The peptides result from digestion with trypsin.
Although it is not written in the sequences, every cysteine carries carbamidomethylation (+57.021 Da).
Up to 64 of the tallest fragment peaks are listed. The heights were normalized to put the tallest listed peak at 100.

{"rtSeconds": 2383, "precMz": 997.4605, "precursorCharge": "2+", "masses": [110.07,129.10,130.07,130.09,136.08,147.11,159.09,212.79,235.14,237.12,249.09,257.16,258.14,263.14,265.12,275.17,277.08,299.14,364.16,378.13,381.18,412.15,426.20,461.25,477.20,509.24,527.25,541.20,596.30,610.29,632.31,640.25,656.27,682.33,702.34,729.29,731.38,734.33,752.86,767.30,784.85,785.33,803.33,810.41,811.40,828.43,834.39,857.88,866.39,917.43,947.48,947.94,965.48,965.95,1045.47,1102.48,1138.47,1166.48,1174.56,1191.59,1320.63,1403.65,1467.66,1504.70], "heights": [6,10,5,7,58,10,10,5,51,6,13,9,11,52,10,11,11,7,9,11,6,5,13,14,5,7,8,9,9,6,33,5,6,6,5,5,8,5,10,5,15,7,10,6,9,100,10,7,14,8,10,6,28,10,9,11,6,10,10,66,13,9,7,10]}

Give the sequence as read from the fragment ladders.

Precursor at m/z 997.4605 and 2+, hence neutral mass 1992.906 Da.

The y ions, taken from the C-terminus, build up from water plus a proton (19.018):
y1 147.11: +128.09 = K
y2 275.17: +128.06 = Q
y3 461.25: +186.08 = W
y5 632.31: +171.06 = maybe G + N; order not shown
y6 731.38: +99.07 = V
y7 828.43: +97.05 = P
y8 965.48: +137.05 = H
y10 1191.59: +226.11 = maybe E + P; order not shown
y11 1320.63: +129.04 = E
y12 1467.66: +147.03 = M(+15.99)
What is left from the last y ion to MH+: 526.25 = a stretch of undetermined residues

Take a proton (1.007) as the start and read the b series from the N-terminus:
b2 263.14: +262.13 = maybe V + Y; order not shown
b3 426.20: +163.06 = Y
b4 527.25: +101.05 = T
b6 803.33: +276.08 = maybe E + M(+15.99); order not shown
b 1166.48: +363.15 = a stretch of undetermined residues

So far the sequence reads <gap 262.13>YTM(+15.99)E<gap 226.11>HPV<gap 171.06>WQK, with masses in place of the unread parts.

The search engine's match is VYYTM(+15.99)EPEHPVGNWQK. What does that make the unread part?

Gap 262.13 -> VY (262.132)
Gap 226.11 -> PE (226.095)
Gap 171.06 -> GN (171.064)
The whole peptide comes to 1992.904 Da, against 1992.906 measured.

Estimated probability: 99%
Fragment assignments: immonium H (110.07) | y(1)-H2O (129.10) | y(1)-NH3 (130.09) | immonium Y (136.08) | y(1) (147.11) | immonium W (159.09) | a(2) (235.14) | YT-CO internal (237.12) | TM(+15.99) internal (249.09) | y(2)-H2O (257.16) | y(2)-NH3 (258.14) | b(2) (263.14) | YT internal (265.12) | y(2) (275.17) | M(+15.99)E internal (277.08) | PEH internal (364.16) | TM(+15.99)E internal (378.13) | YTM(+15.99) internal (412.15) | b(3) (426.20) | y(3) (461.25) | b(4)-H2O (509.24) | b(4) (527.25) | YTM(+15.99)E internal (541.20) | y(10)++ (596.30) | y(5) (632.31) | b(5)-H2O (656.27) | PVGNWQ internal (682.33) | y(12)-CH4SO++ (702.34) | y(6) (731.38) | y(12)++ (734.33) | y(13)-CH4SO++ (752.86) | y(13)++ (784.85) | b(6) (803.33) | y(7)-NH3 (811.40) | y(7) (828.43) | y(14)-CH4SO++ (834.39) | y(14)-NH3++ (857.88) | y(14)++ (866.39) | y(15)++ (947.94) | y(8) (965.48) | b(9)-CH4SO (1102.48) | b(9) (1166.48) | y(10)-NH3 (1174.56) | y(10) (1191.59) | y(11) (1320.63) | y(12) (1467.66) | y(13)-CH4SO (1504.70)